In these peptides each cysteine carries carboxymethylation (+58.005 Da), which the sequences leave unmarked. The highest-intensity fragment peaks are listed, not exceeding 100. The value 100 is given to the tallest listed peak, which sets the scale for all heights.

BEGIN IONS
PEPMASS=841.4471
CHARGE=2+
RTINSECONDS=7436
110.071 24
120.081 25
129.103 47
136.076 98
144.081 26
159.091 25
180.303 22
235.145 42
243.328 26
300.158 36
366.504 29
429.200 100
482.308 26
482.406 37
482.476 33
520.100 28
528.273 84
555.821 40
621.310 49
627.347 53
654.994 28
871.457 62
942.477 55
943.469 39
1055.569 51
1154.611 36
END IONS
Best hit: (fo)-VTAEVVLAHLGGGSTSR
Match probability: 40%
Observed mass: 1680.880 Da
Annotated peaks:
429.200	b4
528.273	b5
871.457	y9
942.477	y10
627.347	b6
1055.569	y11
621.310	y7
1154.611	y12
300.158	b3
110.071	imm(H)

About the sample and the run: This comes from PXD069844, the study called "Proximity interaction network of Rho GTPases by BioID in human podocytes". Origin (species): Homo sapiens. Recorded for this sample: material: immortalized podocytes, streptavidin pulldown; treatment: BioID bait Cdc42; genotype: wild type. The protease used was trypsin. Instrument of acquisition: Orbitrap Fusion.